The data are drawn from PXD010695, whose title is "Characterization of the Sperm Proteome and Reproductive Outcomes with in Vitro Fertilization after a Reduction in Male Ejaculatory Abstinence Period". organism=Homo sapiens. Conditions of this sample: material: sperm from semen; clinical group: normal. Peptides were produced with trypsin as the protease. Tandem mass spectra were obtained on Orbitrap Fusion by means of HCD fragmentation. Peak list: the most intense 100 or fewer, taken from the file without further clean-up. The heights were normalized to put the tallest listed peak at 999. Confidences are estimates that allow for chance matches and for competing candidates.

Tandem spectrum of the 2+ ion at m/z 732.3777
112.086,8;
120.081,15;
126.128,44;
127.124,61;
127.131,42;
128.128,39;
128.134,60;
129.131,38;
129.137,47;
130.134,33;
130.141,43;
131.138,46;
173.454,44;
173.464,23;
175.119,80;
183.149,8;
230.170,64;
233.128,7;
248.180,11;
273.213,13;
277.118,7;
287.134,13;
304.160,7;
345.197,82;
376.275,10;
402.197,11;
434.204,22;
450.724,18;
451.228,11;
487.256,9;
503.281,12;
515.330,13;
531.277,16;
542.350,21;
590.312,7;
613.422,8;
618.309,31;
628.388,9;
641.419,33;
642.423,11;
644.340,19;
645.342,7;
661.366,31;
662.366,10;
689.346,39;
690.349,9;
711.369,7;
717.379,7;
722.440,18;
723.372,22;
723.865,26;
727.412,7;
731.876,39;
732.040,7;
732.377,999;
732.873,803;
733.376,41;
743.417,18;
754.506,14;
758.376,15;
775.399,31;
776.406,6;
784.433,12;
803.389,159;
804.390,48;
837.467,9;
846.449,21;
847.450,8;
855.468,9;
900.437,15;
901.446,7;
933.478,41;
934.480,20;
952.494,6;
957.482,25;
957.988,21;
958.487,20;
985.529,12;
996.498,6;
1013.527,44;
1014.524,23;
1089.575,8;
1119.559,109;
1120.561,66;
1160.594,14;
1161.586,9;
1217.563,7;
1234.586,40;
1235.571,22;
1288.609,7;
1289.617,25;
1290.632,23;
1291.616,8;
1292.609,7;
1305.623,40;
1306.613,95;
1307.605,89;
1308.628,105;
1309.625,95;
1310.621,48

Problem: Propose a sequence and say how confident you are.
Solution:
  (tmt)-DWSANPLFER, probability 99%

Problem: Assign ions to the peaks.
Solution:
- imm(R-NH3), 112.086
- imm(F), 120.081
- reporter, 126.128
- reporter, 127.124
- reporter, 127.131
- reporter, 128.128
- reporter, 128.134
- reporter, 129.131
- reporter, 129.137
- reporter, 130.134
- reporter, 130.141
- reporter, 131.138
- y1, 175.119
- intact tag, 230.170
- FE internal, 277.118
- y2-NH3, 287.134
- y2, 304.160
- b1, 345.197
- y3-NH3, 434.204
- PLFE internal, 487.256
- a2, 503.281
- b2, 531.277
- a3, 590.312
- b3, 618.309
- y5-NH3, 644.340
- y5-NH3 M+1, 645.342
- y5, 661.366
- y5 M+1, 662.366
- b4, 689.346
- b4 M+1, 690.349
- prec-H2O^2, 723.372
- prec-NH3^2, 723.865
- prec^2, 732.377
- prec^2 M+1, 732.873
- prec^2 M+2, 733.376
- y6-NH3, 758.376
- b5, 803.389
- b5 M+1, 804.390
- y7, 846.449
- y7 M+1, 847.450
- b6, 900.437
- b6 M+1, 901.446
- y8, 933.478
- y8 M+1, 934.480
- a7, 985.529
- b7-NH3, 996.498
- b7, 1013.527
- b7 M+1, 1014.524
- y9, 1119.559
- y9 M+1, 1120.561
- b8, 1160.594

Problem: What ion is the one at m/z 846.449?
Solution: m/z 846.449 corresponds to y7, i.e. the last 7 residues (ANPLFER), charge 1+.